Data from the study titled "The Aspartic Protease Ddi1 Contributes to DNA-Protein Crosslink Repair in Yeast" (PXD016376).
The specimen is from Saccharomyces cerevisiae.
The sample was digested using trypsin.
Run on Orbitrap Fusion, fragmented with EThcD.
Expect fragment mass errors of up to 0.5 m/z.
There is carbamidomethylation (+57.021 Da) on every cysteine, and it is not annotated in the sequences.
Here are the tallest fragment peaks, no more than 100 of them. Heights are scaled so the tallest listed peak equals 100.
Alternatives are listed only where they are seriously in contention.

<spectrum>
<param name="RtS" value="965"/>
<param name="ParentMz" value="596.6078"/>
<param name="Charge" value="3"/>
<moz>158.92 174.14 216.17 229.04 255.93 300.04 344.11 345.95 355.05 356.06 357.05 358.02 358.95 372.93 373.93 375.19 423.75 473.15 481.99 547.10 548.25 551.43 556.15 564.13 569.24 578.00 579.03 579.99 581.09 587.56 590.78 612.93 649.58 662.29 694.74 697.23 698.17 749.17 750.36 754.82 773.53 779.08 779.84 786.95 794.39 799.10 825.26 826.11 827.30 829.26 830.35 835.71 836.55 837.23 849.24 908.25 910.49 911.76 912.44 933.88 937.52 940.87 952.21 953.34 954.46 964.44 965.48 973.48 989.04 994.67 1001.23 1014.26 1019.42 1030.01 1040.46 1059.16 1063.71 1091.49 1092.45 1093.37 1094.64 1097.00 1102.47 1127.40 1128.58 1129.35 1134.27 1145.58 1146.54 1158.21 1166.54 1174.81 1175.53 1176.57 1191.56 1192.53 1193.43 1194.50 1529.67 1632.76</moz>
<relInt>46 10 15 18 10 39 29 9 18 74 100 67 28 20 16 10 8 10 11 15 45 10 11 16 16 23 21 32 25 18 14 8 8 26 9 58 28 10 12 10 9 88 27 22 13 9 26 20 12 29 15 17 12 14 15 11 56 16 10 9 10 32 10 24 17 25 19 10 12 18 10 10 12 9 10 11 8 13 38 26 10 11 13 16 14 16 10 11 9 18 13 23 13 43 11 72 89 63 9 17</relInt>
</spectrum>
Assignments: 694.74 (y12(2+)), 786.95 (y14(2+)), 837.23 (y15(2+)), 158.92 (z1), 344.11 (z3), 697.23 (z6), 825.26 (z7), 953.34 (z8), 1040.46 (z9), 1127.40 (z10), 564.13 (z10(2+)), 779.08 (z14(2+)), 829.26 (z15(2+)), 750.36 (b14(2+)), 548.25 (c5), 662.29 (c6), 749.17 (c7), 964.44 (c9), 1092.45 (c10)
Suggested sequence: NTAIMNSSQQESHANR [confident, 99%]
PTMs: none
Calculated mass: 1786.8017 Da
Error: -0.0 ppm
Explained intensity: 25%
Cleavages seen: 12 of 15
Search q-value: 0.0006
From protein: Telomere length regulator protein RIF1 (RIF1, P29539)
Protein's organism: Saccharomyces cerevisiae
Residues the ladder does not order: A3-I4, E11-H13